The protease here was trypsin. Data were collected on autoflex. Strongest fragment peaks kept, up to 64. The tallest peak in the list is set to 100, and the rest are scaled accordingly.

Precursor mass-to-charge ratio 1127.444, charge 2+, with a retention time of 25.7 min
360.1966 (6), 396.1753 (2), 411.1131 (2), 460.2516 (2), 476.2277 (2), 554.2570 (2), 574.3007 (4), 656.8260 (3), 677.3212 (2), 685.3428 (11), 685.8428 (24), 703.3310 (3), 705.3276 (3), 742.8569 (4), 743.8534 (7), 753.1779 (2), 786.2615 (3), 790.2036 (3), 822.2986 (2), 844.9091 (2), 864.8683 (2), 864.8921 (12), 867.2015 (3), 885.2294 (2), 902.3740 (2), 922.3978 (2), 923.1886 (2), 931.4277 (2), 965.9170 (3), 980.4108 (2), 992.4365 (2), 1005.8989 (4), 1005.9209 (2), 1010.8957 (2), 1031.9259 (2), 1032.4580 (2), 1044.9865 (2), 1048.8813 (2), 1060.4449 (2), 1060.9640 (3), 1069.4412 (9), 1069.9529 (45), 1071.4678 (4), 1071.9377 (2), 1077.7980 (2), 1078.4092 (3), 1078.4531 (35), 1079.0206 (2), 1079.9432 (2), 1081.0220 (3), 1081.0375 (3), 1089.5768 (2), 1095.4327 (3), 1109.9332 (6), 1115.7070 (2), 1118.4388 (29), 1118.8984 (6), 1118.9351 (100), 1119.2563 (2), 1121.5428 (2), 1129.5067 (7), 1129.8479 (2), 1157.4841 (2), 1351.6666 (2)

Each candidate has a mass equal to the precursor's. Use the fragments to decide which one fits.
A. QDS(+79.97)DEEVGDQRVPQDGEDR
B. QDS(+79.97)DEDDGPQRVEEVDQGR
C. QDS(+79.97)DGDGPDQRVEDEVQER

B, sequence QDS(+79.97)DEDDGPQRVEEVDQGR. Series b and y, matched ions: 3 for A, 10 for B and 3 for C.

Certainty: 0.99
Fragment annotation:
360.1966: y3 +QGR
574.3007: y5 +VD
703.3310: y6 +E
656.8260: y11++
685.3428: y12++ +G
742.8569: y13++ +D
864.8921: y15++ +ED
922.3978: y16++ +D
1005.8989: y17++ +S(+79.97)
885.2294: b7
1351.6666: y12-H2O
867.2015: b7-H2O
1078.4531: prec-H3PO4++
1118.4388: prec-H2O++
1118.9351: prec-NH3++